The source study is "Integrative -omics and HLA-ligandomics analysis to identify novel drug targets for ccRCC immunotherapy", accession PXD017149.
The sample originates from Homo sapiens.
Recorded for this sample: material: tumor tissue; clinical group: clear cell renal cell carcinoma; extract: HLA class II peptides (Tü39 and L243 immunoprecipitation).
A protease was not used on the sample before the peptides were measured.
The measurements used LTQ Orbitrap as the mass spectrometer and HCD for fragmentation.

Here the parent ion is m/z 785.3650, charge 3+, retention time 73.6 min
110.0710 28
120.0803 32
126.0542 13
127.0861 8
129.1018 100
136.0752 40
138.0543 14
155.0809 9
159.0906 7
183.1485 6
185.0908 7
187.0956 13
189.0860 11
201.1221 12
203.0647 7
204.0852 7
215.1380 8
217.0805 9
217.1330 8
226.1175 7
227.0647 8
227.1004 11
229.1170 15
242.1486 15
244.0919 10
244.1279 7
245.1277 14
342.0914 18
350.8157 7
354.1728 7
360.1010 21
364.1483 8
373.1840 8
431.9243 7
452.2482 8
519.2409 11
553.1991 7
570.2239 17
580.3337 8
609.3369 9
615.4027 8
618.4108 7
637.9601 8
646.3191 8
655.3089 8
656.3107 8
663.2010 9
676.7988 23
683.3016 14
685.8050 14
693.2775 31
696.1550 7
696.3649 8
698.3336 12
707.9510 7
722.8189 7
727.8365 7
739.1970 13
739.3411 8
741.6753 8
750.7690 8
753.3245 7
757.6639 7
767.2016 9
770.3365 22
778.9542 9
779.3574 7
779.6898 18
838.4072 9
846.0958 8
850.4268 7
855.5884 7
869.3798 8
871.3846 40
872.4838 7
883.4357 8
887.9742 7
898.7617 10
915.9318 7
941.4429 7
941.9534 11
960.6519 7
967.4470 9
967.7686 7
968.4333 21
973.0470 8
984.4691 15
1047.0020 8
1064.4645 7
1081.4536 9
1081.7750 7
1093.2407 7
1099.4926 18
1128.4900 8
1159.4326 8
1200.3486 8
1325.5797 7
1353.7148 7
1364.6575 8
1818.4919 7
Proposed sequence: EDDLKTDFYKDLTSLGHNEN, probability 90%
Mods: none | Elemental formula: C101H152N26O39 | Share of listed intensity explained: 33% | Bond coverage: 8 of 19 | Precursor neutral mass: 2353.073 Da
Identified fragments: immonium H = 110.0710, immonium F = 120.0803, immonium Y = 136.0752, a2 = 217.0805, b2-18 = 227.0647, y2-18 = 244.0919, b3-18 = 342.0914, b3 = 360.1010, int(TDF) = 364.1483, y5-17 = 553.1991, y5 = 570.2239, b11-18(2+) = 676.7988, y6 = 683.3016, b11(2+) = 685.8050, y7 = 770.3365, p-18(3+) = 779.3574, p-17(3+) = 779.6898, y8 = 871.3846, y16(2+) = 941.4429, y9-17 = 967.4470, y9 = 984.4691, y10 = 1099.4926